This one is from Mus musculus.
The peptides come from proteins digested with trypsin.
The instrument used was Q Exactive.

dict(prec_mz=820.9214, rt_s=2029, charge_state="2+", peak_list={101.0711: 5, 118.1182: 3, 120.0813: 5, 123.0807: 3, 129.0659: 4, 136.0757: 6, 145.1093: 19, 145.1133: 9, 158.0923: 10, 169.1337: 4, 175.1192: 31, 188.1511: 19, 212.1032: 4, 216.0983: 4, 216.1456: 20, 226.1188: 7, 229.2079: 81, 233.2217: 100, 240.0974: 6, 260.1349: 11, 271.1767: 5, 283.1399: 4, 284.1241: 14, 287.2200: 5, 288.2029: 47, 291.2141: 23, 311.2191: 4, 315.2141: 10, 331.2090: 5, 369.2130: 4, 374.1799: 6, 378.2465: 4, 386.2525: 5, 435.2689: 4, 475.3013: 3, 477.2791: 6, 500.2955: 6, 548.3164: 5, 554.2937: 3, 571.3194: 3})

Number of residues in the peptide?
Number of residues: 13.

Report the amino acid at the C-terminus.
K, lysine.

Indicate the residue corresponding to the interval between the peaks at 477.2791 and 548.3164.
Gap of 71.0373 observed, consistent with residue mass 71.0371 for alanine (A).

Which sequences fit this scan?
#1 [iTRAQ4plex]-AVANYDSVEAGEK[iTRAQ4plex]: very strong

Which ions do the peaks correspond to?
136.0757 -> immonium Y, 145.1093 -> whole tag, 188.1511 -> a1, 216.1456 -> b1, 287.2200 -> a2, 291.2141 -> y1, 315.2141 -> b2, 386.2525 -> b3, 477.2791 -> y3, 500.2955 -> b4, 548.3164 -> y4

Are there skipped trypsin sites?
The peptide contains none.

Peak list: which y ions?
y1, y3 and y4.

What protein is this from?
Peroxisomal multifunctional enzyme type 2 (Hsd17b4, P51660), residues 69 to 81.

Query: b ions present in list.
b1, b2, b3 and b4.